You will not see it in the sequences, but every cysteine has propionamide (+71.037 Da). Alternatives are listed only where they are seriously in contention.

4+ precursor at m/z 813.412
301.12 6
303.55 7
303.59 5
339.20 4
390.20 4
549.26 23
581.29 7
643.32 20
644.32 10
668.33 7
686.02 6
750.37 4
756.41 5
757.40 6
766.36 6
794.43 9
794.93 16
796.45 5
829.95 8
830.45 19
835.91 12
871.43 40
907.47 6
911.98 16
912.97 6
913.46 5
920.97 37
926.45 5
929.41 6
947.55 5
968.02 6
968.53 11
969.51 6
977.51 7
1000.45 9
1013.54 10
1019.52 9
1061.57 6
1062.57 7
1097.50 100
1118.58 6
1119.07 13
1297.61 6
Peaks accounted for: y3 +SQR (390.20); y6 +FND (766.36); y7 +Y (929.41); y8 +A (1000.45); y9 +P (1097.50); y9(2+) (549.26); y11 +TV (1297.61); b15(2+) (835.91); b16(2+) +A (871.43); b16(3+) (581.29); b17(2+) +V (920.97); b18(2+) +I (977.51); b19-17(2+) (1019.52)
Sequence: M[+15.9949]KEIAEAYLGHPVTNAVITVPAYFNDSQR, 90%
Mods: oxidation on M1 | Formula: C145H224N38O45S | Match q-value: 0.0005 | Precursor neutral mass: 3249.619 Da

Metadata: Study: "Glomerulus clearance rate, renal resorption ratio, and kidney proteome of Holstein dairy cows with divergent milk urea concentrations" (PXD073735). Sample organism: Bos taurus. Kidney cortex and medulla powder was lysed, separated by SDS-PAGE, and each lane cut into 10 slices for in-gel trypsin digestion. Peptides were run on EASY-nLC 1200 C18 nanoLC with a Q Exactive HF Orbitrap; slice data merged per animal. The sample: strain: German Holstein; material: kidney cortex and medulla; medium: total mixed ration, 15% crude protein. Enzymatic digestion was performed using trypsin. The data come from Q Exactive HF.